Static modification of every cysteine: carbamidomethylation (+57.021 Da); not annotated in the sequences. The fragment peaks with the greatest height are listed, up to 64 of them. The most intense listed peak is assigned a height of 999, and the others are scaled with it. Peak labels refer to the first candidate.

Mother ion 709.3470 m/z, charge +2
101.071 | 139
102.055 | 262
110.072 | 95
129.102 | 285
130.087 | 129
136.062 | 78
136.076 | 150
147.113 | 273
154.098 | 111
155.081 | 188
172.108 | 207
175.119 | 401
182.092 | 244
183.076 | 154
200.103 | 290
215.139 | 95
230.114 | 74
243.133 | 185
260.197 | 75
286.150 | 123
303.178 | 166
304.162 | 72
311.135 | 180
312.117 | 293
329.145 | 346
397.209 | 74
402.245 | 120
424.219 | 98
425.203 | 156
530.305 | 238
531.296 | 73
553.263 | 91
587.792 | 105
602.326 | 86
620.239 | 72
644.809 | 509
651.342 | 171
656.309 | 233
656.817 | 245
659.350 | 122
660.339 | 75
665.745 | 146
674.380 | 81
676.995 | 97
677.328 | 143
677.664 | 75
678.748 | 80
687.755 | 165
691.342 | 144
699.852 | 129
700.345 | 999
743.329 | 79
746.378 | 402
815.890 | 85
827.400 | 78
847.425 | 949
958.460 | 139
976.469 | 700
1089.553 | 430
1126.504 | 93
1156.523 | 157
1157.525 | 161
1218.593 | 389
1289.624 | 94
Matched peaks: 175.119 [y1 +R], 303.178 [y2 +Q], 402.245 [y3 +V], 530.305 [y4 +Q], 659.350 [y5 +E], 746.378 [y6 +S], 847.425 [y7 +T], 424.219 [y7^2+], 976.469 [y8 +E], 1089.553 [y9 +L], 1218.593 [y10 +E], 1289.624 [y11 +A], 200.103 [b2 +QA], 329.145 [b3 +E], 286.150 [y2-17], 958.460 [y8-18], 182.092 [b2-18], 183.076 [b2-17], 311.135 [b3-18], 312.117 [b3-17], 425.203 [b4-17], 553.263 [b5-18], 101.071 [a1], 172.108 [a2], 700.345 [prec-18^2+], 215.139 [int(EL-28)], 243.133 [int(EL)], 102.055 [immonium E]
Proposed peptides:
1) QAELETSEQVQR	99%
Modifications: none; Calculated mass: 1416.6845 Da; Mass error: -3.6 ppm; Matched intensity: 62%; Bond coverage: 11 of 11; Protein's organism: Homo sapiens; Order taken from the database: none

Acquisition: Biological source: Homo sapiens. Fragment ions were generated by HCD.